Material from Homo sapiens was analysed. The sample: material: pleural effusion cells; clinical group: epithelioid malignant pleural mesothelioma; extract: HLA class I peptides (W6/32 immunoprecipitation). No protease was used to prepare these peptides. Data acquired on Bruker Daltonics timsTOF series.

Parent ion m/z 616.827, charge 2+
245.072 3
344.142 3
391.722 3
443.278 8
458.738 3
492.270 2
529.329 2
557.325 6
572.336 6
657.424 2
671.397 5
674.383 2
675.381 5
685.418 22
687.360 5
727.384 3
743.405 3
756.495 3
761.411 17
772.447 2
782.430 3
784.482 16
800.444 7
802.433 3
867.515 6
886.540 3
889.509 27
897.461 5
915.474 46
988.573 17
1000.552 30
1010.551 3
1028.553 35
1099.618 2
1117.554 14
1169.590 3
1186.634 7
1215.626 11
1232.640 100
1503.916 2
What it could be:
- DEVKSKLDIW - firm
Modifications: none; Elemental formula: C56H89N13O18; Bond coverage: 8 of 9; Protein match: Nesprin-2 (SYNE2, Q8WXH0); Taxon: Homo sapiens; Observed mass: 1231.639 Da; Residues whose order the peaks leave open: D1-E2
Identified fragments: prec+ (1232.640), b8+ (915.474), b9+ (1028.553), a9+ (1000.552), y7+ (889.509), y8+ (988.573), y6+ (761.411), b7+ (800.444), b6+ (687.360), b8-H2O+ (897.461), y6-H2O+ (743.405), b7-H2O+ (782.430), b9-H2O+ (1010.551), b3+ (344.142), b2+ (245.072), b7-H2O++ (391.722), a7+ (772.447), y5+ (674.383)